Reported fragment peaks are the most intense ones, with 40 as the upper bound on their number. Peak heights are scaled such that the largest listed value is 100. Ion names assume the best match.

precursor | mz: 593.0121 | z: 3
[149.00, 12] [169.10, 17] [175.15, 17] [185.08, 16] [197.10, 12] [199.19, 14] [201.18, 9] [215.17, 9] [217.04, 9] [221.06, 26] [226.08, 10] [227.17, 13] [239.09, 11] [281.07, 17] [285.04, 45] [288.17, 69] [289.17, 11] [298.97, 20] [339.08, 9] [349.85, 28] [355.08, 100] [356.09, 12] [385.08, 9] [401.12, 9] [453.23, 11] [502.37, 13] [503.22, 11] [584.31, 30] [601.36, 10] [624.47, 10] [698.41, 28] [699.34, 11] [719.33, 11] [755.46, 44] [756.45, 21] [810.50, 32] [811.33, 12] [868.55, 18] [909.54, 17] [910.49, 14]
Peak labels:
175.15  y1
288.17  y2
502.37  y4
601.36  y5
698.41  y6
349.85  y6^2+
755.46  y7
868.55  y8
584.31  b6
810.50  b8
909.54  b9
239.09  b3-18
355.08  b4-17
453.23  b5-18
356.09  b4-17 isotope
699.34  y6 isotope
756.45  y7 isotope
811.33  b8 isotope
Rank 1: KAGDVIPEVLGPVVDLR [firm]
Modified residues: none; Formula: C80H137N21O24; Matched intensity: 61%; Cleavages seen: 9 of 16; From protein: DNA ligase A (ligA, A0QUW7); Order not fixed by the main ion series: K1-I6, P7-E8, V14-D15

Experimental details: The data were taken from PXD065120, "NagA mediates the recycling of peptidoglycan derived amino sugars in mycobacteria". Species sampled: Mycolicibacterium smegmatis. The sample: material: whole cells; medium: Middlebrook 7H9; time: mid-exponential phase (OD600 0.8); genotype: nagA deletion mutant. Digestion protease: trypsin. Acquisition was done on Orbitrap Fusion. Low-resolution MS/MS; allow 0.5 m/z on fragment masses.